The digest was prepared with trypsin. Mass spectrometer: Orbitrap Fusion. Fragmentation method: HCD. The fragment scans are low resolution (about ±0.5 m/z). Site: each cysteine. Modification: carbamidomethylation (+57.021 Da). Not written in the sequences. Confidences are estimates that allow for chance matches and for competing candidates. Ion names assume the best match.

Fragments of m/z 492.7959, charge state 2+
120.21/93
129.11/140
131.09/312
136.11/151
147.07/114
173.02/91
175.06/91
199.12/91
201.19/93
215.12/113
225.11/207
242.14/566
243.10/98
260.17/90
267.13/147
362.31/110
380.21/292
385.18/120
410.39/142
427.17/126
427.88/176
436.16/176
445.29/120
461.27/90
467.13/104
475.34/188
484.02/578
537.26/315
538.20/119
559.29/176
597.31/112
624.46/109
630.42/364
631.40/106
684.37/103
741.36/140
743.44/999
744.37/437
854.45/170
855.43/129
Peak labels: y(1) at 147.07 | y(2) at 260.17 | y(4) at 445.29 | y(5) at 559.29 | y(6) at 630.42 | y(7) at 743.44 | y(8)^2 at 436.16 | b(2) at 242.14 | b(6) at 597.31 | y(1)-H2O at 129.11 | y(8)-NH3 at 854.45 | b(2)-NH3 at 225.11 | parent-H2O^2 at 484.02 | y(6) iso1 at 631.40 | y(7) iso1 at 744.37
Possible identities: {"LQLANGQLK": "near certain, 99%"}
Modifications: none
Elemental formula: C43H77N13O13
Monoisotopic mass: 983.5764 Da
Cleavages seen: 8 of 8
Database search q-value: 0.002
Precursor neutral mass: 983.577 Da
Residues the ladder does not order: none